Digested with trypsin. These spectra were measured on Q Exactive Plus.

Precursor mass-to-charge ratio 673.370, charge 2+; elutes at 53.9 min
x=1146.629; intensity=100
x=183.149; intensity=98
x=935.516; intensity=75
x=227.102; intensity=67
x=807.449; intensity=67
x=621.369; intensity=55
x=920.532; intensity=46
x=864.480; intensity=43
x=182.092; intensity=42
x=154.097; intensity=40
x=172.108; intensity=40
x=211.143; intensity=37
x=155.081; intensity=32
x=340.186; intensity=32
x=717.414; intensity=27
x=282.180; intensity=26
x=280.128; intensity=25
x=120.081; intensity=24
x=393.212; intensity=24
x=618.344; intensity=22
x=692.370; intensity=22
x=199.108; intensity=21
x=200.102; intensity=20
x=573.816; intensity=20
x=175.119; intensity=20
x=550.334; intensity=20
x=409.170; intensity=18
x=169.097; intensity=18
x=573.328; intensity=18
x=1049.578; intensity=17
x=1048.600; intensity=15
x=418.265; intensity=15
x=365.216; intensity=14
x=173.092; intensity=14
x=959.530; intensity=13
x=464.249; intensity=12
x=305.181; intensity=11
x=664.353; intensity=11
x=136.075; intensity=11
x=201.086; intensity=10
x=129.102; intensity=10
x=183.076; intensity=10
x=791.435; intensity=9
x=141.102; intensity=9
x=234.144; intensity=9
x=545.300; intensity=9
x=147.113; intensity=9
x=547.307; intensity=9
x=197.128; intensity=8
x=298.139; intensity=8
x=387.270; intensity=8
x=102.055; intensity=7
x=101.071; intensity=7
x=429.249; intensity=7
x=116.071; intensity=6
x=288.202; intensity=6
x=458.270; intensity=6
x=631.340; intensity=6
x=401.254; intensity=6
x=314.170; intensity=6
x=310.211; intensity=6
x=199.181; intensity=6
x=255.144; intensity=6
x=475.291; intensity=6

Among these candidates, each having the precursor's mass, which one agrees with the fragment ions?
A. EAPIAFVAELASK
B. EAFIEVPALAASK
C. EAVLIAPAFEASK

A fits best.

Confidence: 99%
Assignments: 102.055 a1+ | 120.081 Imm-F | 129.102 y1-H2O+ | 147.113 y1+ | 173.092 a2+ | 183.076 b2-H2O+ | 201.086 b2+ | 234.144 y2+ | 280.128 b3-H2O+ | 282.180 int API | 298.139 b3+ | 305.181 y3+ | 314.170 int AEL | 393.212 b4-H2O+ | 418.265 y4+ | 429.249 int PIAF | 464.249 b5-H2O+ | 547.307 y5+ | 573.328 y11++ | 618.344 y6+ | 717.414 y7+ | 864.480 y8+ | 935.516 y9+ | 1048.600 y10+